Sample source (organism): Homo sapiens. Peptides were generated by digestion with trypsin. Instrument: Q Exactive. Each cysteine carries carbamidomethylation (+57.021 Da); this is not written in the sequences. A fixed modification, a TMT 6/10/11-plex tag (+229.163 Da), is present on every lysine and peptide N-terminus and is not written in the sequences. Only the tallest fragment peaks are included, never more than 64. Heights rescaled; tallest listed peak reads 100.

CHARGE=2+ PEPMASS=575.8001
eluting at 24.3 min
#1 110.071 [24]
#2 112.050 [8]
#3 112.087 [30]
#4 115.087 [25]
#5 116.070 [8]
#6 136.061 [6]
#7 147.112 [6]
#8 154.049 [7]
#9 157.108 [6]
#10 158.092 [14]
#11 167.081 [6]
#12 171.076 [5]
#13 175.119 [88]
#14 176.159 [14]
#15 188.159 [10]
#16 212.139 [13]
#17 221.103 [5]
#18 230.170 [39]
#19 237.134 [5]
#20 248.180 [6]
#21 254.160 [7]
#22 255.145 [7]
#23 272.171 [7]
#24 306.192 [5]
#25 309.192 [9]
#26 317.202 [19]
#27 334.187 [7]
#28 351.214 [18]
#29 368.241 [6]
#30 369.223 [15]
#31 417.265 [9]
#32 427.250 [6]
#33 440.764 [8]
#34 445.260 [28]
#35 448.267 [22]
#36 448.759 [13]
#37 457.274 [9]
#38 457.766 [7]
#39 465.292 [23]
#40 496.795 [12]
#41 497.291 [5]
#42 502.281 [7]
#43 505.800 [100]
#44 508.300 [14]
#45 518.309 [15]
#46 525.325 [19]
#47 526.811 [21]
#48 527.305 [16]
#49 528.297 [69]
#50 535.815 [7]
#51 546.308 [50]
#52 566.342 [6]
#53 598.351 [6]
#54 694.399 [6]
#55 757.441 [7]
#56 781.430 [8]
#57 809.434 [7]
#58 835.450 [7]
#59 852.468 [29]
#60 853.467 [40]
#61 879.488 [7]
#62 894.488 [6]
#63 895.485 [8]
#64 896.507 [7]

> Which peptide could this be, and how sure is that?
{"SQT[Phospho]PPRR": 0.95}

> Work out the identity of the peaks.
y1 175.119; y4 525.325; b1 317.202; b2 445.260; y1-H2O 157.108; y1-NH3 158.092; y4-NH3 508.300; b2-H2O 427.250; b3-H3PO4 528.297; a2 417.265; precursor-H3PO4²⁺ 526.811; PPR internal 351.214; imm(R-NH3) 112.087; intact tag 230.170

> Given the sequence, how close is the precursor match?
We calculate m/z 575.8002, so the error is -0.2 ppm.

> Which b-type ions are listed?
b1 and b2.

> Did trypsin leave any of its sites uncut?
1 missed: after R6.